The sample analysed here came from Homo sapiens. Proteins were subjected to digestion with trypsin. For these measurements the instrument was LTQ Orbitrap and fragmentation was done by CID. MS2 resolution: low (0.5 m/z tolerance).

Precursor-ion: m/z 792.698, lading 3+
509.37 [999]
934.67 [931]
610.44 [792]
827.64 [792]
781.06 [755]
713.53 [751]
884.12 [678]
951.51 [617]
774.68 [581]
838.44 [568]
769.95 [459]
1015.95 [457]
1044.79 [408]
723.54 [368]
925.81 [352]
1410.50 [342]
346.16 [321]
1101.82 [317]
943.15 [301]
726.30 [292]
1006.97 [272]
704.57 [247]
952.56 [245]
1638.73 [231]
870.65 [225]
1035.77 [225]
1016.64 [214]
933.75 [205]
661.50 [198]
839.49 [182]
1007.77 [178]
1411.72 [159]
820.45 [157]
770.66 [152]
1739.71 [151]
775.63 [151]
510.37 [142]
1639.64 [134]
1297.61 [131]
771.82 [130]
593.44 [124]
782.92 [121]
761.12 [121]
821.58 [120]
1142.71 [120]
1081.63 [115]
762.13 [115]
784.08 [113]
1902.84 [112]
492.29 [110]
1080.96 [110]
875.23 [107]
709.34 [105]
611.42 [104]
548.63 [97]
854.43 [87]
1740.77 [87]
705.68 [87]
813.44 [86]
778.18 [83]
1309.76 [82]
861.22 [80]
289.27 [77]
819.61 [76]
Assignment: no reliable match